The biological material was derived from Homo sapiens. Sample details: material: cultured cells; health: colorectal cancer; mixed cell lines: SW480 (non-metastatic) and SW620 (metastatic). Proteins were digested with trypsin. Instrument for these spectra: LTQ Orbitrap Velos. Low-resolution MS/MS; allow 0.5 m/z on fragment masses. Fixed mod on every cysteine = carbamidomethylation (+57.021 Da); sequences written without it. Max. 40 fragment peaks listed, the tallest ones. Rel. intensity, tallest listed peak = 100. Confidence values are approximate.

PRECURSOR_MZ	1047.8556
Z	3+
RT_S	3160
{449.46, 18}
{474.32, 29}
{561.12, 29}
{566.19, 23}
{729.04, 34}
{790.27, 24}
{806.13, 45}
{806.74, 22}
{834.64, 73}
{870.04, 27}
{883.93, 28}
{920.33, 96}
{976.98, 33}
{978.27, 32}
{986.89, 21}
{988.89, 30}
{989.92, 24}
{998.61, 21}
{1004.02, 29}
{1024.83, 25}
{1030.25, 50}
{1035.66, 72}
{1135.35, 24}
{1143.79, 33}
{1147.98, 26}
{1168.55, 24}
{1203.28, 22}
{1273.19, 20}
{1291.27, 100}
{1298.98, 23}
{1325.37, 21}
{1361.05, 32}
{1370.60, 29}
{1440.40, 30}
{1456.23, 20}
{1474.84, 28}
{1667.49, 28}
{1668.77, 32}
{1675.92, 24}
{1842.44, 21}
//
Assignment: GTQGPEQQHLLITAPSSSSSSLESSASALDR (90%)
Modifications: none
Formula: C129H213N39O52
Calculated monoisotopic mass: 3140.5222 Da
Error: +7.3 ppm
Explained intensity: 53%
Bond coverage: 9 of 30
Protein: Tumor necrosis factor receptor superfamily member 1B (TNFRSF1B, P20333)
Observed mass: 3140.545 Da
Fragment ions:
1291.27: b26^2
920.33: y19^2
834.64: y17^2
806.13: y8
976.98: y20^2
1361.05: b28-H2O^2
474.32: y4
1004.02: b20^2
1370.60: b28^2
561.12: y5
1667.49: y17
1474.84: b14 or b30-H2O^2
870.04: y18^2
1024.83: y21-NH3^2 or y21-H2O^2
1135.35: y11
1168.55: b23^2
1203.28: b24-H2O^2 or b24-NH3^2
1325.37: b27-H2O^2